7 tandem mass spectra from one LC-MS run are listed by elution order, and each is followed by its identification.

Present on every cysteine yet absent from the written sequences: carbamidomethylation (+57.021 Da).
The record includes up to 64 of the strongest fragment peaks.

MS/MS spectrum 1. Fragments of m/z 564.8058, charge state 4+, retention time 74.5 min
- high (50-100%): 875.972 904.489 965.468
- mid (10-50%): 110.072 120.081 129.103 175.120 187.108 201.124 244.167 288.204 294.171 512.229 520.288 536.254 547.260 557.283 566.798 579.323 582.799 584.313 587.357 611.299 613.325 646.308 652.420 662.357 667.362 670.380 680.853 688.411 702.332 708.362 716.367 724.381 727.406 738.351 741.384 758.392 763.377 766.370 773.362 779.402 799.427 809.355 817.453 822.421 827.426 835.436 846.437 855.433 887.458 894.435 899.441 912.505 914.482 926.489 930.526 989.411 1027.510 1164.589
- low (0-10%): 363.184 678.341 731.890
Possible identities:
1. KFETPTQRPFQATHPVFPK (fairly high)
Calculated mass: 2255.1851 Da | Precursor error: +4.0 ppm | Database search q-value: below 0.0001 | Protein's organism: Toxoplasma gondii | Order not shown by the fragments: K1-E3, P5-Q11, T13-H14, P15-F17, P18-K19
Identified fragments: 110.072 -> imm(H); 120.081 -> imm(F); 129.103 -> y1-H2O; 244.167 -> y2; 557.283 -> b14 3+; 584.313 -> y15 3+; 587.357 -> y5; 680.853 -> b11 2+; 716.367 -> b12 2+; 758.392 -> b13-NH3 2+; 835.436 -> b14 2+; 875.972 -> y15 2+; 926.489 -> y16 2+

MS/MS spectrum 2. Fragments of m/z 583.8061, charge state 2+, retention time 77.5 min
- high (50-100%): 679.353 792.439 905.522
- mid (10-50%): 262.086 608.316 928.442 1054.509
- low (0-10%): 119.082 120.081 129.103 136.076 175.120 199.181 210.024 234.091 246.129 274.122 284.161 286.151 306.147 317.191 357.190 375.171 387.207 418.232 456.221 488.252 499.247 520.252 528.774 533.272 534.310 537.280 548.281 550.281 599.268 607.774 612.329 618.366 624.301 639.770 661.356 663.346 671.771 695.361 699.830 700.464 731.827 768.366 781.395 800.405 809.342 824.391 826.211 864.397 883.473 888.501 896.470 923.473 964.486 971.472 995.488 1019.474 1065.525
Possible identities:
1. TCLLAAYAQR (high)
Calculated mass: 1165.5914 Da | Precursor error: +5.4 ppm | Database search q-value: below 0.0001 | Order not shown by the fragments: T1-C2, Y7-Q9
Identified fragments: 136.076 -> imm(Y); 175.120 -> y1; 234.091 -> a2; 246.129 -> CL-CO internal; 262.086 -> b2; 274.122 -> CL internal; 286.151 -> y2-NH3; 306.147 -> AAY internal; 357.190 -> y3-NH3; 375.171 -> b3; 387.207 -> CLL internal; 488.252 -> b4; 520.252 -> y4-NH3; 537.280 -> y4; 608.316 -> y5; 679.353 -> y6; 792.439 -> y7; 888.501 -> y8-NH3; 905.522 -> y8

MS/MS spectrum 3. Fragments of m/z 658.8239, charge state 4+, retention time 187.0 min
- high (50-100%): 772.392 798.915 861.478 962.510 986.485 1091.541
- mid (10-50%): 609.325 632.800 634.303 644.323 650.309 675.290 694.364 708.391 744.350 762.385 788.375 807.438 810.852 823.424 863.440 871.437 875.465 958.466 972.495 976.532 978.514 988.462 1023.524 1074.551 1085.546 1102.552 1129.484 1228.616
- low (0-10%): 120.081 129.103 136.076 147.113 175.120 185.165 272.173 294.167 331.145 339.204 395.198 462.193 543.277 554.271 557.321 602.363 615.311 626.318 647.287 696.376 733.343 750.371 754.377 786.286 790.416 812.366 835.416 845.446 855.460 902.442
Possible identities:
1. TM[Oxidation]FDFHQLPLASHESLCSQVLR (fairly high)
Calculated mass: 2631.2574 Da | Precursor error: +3.5 ppm | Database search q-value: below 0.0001 | Protein's organism: Toxoplasma gondii | Order not shown by the fragments: T1-Q7, L10-S12, S18-L21
Identified fragments: 120.081 -> imm(F); 175.120 -> y1; 339.204 -> QLP internal; 462.193 -> b7 2+; 602.363 -> y5; 650.309 -> b11-H2O 2+; 750.371 -> y13 2+; 762.385 -> y6; 798.915 -> y14 2+; 855.460 -> y15 2+; 875.465 -> y7; 962.510 -> y8; 1091.541 -> y9; 1228.616 -> y10

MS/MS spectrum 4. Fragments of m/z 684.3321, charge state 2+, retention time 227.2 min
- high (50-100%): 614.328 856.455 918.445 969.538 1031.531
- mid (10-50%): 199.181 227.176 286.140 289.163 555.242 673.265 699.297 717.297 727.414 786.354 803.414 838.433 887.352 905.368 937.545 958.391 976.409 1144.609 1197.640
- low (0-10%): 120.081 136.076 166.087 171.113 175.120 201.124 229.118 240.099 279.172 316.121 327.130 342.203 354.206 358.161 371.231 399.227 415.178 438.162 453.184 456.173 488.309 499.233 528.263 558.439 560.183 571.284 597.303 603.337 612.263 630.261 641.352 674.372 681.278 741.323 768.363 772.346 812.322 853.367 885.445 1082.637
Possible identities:
1. EQSEVGSMGALLF (high)
Calculated mass: 1366.6439 Da | Precursor error: +4.2 ppm | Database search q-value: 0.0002 | Protein's organism: Homo sapiens | Order not shown by the fragments: E1-S7, M8-G9
Identified fragments: 120.081 -> imm(F); 166.087 -> y1; 240.099 -> b2-H2O; 279.172 -> y2; 327.130 -> b3-H2O; 456.173 -> b4-H2O; 555.242 -> b5-H2O; 612.263 -> b6-H2O; 699.297 -> b7-H2O; 717.297 -> b7; 887.352 -> b9-H2O; 905.368 -> b9; 958.391 -> b10-H2O; 976.409 -> b10
Probably mixed in: GLDLLELPIDNR, charge 2, m/z 684.38; its peaks: 171.113 -> b2; 175.120 -> y1; 286.140 -> b3; 289.163 -> y2; 399.227 -> b4; 614.328 -> y5; 641.352 -> b6; 727.414 -> y6; 856.455 -> y7; 969.538 -> y8

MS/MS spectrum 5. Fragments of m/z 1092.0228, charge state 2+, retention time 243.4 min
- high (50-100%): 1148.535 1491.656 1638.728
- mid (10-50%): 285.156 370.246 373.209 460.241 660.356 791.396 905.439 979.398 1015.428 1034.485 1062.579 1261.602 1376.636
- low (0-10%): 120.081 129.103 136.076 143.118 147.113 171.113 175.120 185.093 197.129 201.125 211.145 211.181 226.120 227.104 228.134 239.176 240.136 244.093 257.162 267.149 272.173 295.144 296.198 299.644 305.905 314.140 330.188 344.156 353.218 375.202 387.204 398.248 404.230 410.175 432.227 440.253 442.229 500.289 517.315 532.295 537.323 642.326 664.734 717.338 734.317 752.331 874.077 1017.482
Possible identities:
1. GIGGIFFDDLNENMTVSPEK (high)
Calculated mass: 2182.0252 Da | Precursor error: +2.7 ppm | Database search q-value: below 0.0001 | Protein's organism: Toxoplasma gondii | Order not shown by the fragments: G1-I2, I5-F6, T15-V16, P18-E19
Identified fragments: 120.081 -> imm(F); 129.103 -> y1-H2O; 143.118 -> a2; 147.113 -> y1; 171.113 -> b2; 185.093 -> SP internal; 201.125 -> TV internal; 227.104 -> PE internal; 228.134 -> b3; 244.093 -> NE internal; 257.162 -> a4; 267.149 -> b4-H2O; 285.156 -> b4; 295.144 -> FF internal; 373.209 -> y3; 375.202 -> GGIF internal; 410.175 -> FFD internal; 442.229 -> y4-H2O; 460.241 -> y4; 660.356 -> y6; 791.396 -> y7; 905.439 -> y8; 1034.485 -> y9; 1148.535 -> y10; 1261.602 -> y11; 1376.636 -> y12; 1491.656 -> y13; 1638.728 -> y14

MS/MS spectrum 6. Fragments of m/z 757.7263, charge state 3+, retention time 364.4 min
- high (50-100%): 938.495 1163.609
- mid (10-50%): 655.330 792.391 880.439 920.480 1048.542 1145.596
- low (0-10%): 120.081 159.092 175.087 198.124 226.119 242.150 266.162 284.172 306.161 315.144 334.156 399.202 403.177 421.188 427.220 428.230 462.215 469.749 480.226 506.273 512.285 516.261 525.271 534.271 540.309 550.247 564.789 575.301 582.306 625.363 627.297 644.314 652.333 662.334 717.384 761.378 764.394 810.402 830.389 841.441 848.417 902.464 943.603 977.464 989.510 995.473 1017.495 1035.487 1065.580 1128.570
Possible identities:
1. FWQLWSFIPQPSELLDHK (high)
Calculated mass: 2270.1524 Da | Precursor error: +2.0 ppm | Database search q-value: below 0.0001 | Protein's organism: Toxoplasma gondii | Order not shown by the fragments: F1-W2, P9-Q10, S12-E13, H17-K18
Identified fragments: 120.081 -> imm(F); 159.092 -> imm(W); 198.124 -> PQ-CO internal; 226.119 -> PQ internal; 242.150 -> QL internal; 266.162 -> y2-H2O; 284.172 -> y2; 306.161 -> a2; 315.144 -> WQ internal; 334.156 -> b2; 399.202 -> y3; 403.177 -> WSF-H2O internal; 421.188 -> WSF internal; 427.220 -> PSEL internal; 428.230 -> WQL internal; 462.215 -> b3; 469.749 -> y8 2+; 512.285 -> y4; 525.271 -> y9-NH3 2+; 534.271 -> LWSF internal; 575.301 -> b4; 582.306 -> y10 2+; 625.363 -> y5; 652.333 -> PQPSEL internal; 655.330 -> PSELLD internal; 761.378 -> b5; 830.389 -> b6-H2O; 841.441 -> y7; 848.417 -> b6; 920.480 -> y8-H2O; 938.495 -> y8; 977.464 -> b7-H2O; 995.473 -> b7; 1048.542 -> y9-H2O; 1145.596 -> y10-H2O; 1163.609 -> y10

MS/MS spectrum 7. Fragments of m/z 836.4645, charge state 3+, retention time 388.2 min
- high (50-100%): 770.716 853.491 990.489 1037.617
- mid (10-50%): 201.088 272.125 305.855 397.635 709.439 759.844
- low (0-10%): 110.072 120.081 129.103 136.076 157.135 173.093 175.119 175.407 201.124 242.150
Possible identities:
1. AEAVSLFELLLHM[Oxidation]LAGSPLPVQR (fairly high)
Calculated mass: 2506.3618 Da | Precursor error: +3.9 ppm | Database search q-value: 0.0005 | Protein's organism: Toxoplasma gondii | Order not shown by the fragments: A1-E2, V4-M13, L14-A15, G16-S17, P18-Q22
Identified fragments: 110.072 -> imm(H); 120.081 -> imm(F); 173.093 -> a2; 175.119 -> y1; 201.088 -> b2; 201.124 -> SL internal; 242.150 -> LAG internal; 272.125 -> b3; 709.439 -> y6; 853.491 -> y8; 1037.617 -> y10

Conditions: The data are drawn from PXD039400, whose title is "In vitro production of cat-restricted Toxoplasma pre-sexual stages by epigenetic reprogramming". The study's record names Homo sapiens and Toxoplasma gondii RH. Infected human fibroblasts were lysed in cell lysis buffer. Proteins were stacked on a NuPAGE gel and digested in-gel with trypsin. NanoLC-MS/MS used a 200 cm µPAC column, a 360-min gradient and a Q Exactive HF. Sample conditions: strain: RH AP2XII-1 mAID / AP2XI-2 mAID; material: infected human foreskin fibroblast cells; genotype: AP2XII-1 and AP2XI-2 conditional double knockdown (auxin-inducible degron); treatment: indole-3-acetic acid (AP2 depletion); time: 48 h; medium: DMEM with 10% fetal bovine serum. The peptides come from proteins digested with trypsin. Data acquired on Q Exactive HF.